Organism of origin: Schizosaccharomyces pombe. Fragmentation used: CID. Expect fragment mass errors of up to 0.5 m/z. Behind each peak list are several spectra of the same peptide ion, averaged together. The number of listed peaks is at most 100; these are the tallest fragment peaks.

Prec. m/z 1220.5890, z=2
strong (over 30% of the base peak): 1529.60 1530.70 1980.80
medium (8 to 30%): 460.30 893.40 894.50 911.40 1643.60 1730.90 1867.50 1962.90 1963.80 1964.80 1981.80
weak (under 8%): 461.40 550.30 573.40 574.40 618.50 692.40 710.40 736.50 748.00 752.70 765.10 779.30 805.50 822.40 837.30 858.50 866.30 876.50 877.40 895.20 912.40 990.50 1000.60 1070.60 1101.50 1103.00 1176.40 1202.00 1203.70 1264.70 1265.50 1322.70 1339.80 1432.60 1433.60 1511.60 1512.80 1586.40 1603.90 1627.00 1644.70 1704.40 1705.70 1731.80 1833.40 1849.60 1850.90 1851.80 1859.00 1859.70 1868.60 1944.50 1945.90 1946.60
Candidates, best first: {"ASYLFGASNPPAYTYTYIPESK": 0.99}
Mods: none
Formula: C115H162N24O35
Calculated monoisotopic mass: 2439.1634 Da
Intensity explained: 80%
Bonds covered: 11 of 21
Source protein: Uncharacterized protein C14C4.04 (SPAC14C4.04, O13711)
Location: 202-223
Organism: Schizosaccharomyces pombe
Residues the ladder does not order: A1-F5, G6-A7, P11-A12, T16-Y17, P19-K22
Marked peaks:
y4	460.30
y4 13C	461.40
y5	573.40
y5 13C	574.40
b7-H2O	692.40
b7	710.40
b8-H2O	779.30
y14^2	822.40
y7	837.30
b9-H2O	893.40
b9	911.40
b9 13C	912.40
b10-H2O	990.50
y8	1000.60
y9	1101.50
b12	1176.40
y10	1264.70
y10 13C	1265.50
b13-NH3	1322.70
b13	1339.80
y12	1432.60
y12 13C	1433.60
y13-H2O	1511.60
y13	1529.60
y13 13C	1530.70
b15	1603.90
y14	1643.60
y14 13C	1644.70
y15	1730.90
y15 13C	1731.80
b17-NH3	1850.90
b17-NH3 13C	1851.80
y17	1859.00
b18-H2O	1962.90
b18-NH3	1963.80
b18-NH3 13C	1964.80
b18	1980.80
b18 13C	1981.80